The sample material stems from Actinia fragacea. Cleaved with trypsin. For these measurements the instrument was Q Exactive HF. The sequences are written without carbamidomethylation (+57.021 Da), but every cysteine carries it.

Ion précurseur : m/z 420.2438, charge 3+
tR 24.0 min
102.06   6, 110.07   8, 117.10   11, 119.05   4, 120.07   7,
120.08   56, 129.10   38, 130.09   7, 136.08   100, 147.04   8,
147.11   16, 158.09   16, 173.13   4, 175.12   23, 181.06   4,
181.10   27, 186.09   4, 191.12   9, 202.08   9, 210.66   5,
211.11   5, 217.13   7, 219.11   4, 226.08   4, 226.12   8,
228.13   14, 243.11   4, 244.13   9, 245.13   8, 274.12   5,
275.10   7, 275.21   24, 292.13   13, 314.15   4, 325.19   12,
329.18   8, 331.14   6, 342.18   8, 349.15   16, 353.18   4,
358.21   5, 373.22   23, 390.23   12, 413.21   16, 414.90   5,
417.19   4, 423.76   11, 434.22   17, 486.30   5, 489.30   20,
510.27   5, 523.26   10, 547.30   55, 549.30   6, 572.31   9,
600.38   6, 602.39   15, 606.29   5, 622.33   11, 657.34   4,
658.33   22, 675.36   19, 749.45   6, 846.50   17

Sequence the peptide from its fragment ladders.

The neutral mass of the precursor (m/z 420.2438, 3+) is 1257.710 Da.

The y-ion series, read from the C-terminus, with a start of 19.018 (water plus a proton):
y1 147.11: +128.09 = K
y2 275.21: +128.10 = K
y3 390.23: +115.02 = D
y4 489.30: +99.07 = V
y5 602.39: +113.09 = L/I
y6 749.45: +147.06 = F
y7 846.50: +97.05 = P
From: last y ion; to: whole peptide (MH+); difference: 412.22 = unidentified residues

For the b series, read from the N-terminus and start from a proton (1.007):
b2 228.13: +227.12 = a gap that may be A + R, or L/I + N, or Q + V (this step gives no order)
b3 342.18: +114.05 = N
b4 413.21: +71.03 = A
b5 510.27: +97.06 = P
b6 657.34: +147.07 = F

Result: {227.12}NAPFLVDKK, incomplete where a mass is shown. Any L could be I.

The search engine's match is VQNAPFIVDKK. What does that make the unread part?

227.12: VQ, 227.127 by calculation
The peptide's calculated mass is 1257.708 Da.

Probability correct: 99%
Annotation:
  120.08 Imm-F
  129.10 y1-H2O
  275.21 y2
  489.30 y4
  846.50 y7
  413.21 b4
  147.11 y1
  602.39 y5
  228.13 b2
  390.23 y3
  423.76 y7(2+)
  572.31 PFIVD internal
  342.18 b3
  130.09 y1-NH3
  749.45 y6
  211.11 b2-NH3
  510.27 b5
  358.21 PFI internal
  657.34 b6
  314.15 QNA internal